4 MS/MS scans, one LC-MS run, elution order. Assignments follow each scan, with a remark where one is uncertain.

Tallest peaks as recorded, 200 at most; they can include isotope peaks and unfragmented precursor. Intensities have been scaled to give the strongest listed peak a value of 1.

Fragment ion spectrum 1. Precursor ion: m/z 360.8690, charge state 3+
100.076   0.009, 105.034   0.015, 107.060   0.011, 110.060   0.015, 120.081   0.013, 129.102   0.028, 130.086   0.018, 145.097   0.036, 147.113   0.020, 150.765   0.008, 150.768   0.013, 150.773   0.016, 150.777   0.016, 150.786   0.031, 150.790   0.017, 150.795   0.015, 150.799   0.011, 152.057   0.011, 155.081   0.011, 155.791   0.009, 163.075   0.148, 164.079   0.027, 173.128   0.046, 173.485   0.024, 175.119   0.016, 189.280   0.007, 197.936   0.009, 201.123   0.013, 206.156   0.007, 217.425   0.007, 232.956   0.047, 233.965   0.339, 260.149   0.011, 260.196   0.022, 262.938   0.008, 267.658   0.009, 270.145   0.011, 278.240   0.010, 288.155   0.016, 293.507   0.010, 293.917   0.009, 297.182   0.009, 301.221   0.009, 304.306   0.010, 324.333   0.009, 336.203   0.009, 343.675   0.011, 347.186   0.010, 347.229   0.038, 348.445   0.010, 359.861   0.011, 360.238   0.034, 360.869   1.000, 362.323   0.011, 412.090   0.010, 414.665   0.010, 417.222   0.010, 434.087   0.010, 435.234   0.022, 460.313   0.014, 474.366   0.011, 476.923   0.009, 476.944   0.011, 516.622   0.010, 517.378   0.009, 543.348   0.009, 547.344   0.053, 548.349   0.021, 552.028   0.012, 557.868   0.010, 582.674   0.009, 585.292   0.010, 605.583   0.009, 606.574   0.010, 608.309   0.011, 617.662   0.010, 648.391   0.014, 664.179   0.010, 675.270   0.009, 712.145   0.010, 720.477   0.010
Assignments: none
Rank 1: unidentified

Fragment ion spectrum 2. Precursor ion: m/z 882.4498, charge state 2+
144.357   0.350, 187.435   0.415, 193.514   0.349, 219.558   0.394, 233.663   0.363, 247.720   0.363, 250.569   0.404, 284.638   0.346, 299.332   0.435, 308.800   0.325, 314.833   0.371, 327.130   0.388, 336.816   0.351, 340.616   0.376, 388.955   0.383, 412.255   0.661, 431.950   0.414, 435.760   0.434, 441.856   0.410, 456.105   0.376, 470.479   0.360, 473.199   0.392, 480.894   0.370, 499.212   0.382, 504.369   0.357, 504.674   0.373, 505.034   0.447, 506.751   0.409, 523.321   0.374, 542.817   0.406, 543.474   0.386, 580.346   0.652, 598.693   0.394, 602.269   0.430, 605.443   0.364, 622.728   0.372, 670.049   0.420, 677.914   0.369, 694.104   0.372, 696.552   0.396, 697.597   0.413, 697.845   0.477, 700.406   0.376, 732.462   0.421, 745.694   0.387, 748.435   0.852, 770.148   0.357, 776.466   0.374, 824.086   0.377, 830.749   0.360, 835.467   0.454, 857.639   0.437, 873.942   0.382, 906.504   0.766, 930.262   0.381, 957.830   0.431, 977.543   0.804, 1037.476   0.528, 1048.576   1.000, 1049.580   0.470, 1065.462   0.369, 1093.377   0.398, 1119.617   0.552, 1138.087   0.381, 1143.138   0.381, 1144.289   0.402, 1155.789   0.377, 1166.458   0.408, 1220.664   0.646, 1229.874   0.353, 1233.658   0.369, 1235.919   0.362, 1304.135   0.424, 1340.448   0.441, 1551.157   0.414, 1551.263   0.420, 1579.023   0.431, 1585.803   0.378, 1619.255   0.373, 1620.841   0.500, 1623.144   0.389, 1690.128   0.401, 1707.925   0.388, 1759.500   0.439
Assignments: none
Rank 1: unidentified

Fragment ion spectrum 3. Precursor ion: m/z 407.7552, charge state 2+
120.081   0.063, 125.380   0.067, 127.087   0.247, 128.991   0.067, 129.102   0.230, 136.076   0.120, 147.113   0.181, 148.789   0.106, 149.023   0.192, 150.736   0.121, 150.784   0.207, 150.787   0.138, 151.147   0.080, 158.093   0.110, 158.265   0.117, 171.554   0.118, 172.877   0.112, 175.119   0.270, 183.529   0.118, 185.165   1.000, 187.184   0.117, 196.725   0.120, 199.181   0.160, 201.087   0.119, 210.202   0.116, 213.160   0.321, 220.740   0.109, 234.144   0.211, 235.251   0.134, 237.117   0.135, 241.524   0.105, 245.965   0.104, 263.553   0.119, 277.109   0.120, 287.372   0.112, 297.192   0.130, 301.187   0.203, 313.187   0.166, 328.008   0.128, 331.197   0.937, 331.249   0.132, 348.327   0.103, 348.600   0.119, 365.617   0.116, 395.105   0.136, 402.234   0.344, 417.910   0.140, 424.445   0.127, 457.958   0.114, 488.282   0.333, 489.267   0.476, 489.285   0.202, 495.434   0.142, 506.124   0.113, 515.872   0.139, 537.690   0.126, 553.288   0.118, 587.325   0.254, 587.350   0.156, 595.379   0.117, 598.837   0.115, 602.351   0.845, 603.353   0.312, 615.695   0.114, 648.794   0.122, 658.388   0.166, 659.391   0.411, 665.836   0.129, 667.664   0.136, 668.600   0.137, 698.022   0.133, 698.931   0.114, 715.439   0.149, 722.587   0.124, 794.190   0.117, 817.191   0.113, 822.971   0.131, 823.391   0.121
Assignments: y1 +K at 147.113, y3 +PG at 301.187, y5 +TS at 489.267, y6 +I at 602.351, y7 +I at 715.439, b2 +VI at 213.160, y1-18 at 129.102, a2 at 185.165, y6 isotope at 603.353
Rank 1: VIITSPGK
Certainty: moderate
Next best: none in contention

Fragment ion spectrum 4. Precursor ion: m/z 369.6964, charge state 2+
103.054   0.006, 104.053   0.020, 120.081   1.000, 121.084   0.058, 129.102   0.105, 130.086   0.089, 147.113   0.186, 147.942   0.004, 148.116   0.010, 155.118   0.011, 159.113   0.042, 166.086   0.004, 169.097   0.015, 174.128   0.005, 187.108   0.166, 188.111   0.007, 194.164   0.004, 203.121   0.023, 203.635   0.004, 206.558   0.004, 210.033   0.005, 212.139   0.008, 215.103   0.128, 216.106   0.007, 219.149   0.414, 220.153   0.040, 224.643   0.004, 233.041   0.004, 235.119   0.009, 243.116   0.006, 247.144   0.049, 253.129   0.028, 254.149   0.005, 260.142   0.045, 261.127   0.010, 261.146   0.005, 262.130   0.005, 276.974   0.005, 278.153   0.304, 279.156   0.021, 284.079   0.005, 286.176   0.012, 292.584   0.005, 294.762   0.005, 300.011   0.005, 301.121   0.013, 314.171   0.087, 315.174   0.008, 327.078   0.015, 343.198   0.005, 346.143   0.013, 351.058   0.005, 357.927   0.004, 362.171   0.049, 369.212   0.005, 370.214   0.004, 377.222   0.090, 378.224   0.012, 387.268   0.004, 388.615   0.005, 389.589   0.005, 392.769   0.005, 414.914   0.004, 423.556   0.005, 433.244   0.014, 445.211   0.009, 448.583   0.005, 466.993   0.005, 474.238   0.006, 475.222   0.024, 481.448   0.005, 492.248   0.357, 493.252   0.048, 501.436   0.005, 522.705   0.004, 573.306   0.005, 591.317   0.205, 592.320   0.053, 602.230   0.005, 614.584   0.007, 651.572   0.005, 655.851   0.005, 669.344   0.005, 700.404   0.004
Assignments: none
Rank 1: none found

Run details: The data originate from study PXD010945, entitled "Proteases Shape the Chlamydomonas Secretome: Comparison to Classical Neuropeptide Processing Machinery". Origin (species): Chlamydomonas reinhardtii. The sample: material: soluble secretome of mating gametes; extract: SDS-PAGE gel slice, tryptic digest. The enzyme used for digestion was trypsin. Instrument of acquisition: Orbitrap Fusion.